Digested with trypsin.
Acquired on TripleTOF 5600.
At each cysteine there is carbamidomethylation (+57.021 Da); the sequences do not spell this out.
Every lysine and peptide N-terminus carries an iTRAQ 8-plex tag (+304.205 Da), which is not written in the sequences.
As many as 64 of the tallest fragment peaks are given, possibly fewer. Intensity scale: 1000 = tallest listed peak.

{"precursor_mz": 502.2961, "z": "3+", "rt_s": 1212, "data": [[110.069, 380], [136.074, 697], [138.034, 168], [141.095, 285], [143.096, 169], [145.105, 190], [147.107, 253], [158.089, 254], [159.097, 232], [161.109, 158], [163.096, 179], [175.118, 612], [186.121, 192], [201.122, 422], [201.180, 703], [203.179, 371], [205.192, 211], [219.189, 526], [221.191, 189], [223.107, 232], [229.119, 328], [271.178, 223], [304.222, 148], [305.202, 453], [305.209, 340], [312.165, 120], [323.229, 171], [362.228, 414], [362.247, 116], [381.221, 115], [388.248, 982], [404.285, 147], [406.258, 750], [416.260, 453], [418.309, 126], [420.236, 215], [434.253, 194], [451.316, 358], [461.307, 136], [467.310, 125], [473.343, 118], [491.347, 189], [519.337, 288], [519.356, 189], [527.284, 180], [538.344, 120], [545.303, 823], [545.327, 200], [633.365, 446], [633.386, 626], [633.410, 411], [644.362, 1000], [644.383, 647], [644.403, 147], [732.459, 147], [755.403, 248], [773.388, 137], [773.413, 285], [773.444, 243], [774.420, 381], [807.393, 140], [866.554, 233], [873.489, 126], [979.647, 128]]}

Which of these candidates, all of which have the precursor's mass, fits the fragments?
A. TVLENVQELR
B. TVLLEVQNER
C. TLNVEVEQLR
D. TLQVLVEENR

Final answer: C, TLNVEVEQLR. Counting the matched b and y ions gives 4 for A, 2 for B, 8 for C and 3 for D.

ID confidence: 99%
Interpreted peaks: 175.118 [y1+ +R], 416.260 [y3+ +QL], 545.303 [y4+ +E], 773.413 [y6+ +EV], 406.258 [b1+ +T], 519.337 [b2+ +L], 633.386 [b3+ +N], 732.459 [b4+ +V], 271.178 [y2-NH3+], 755.403 [y6-H2O+], 491.347 [a2+], 305.209 [cleaved tag]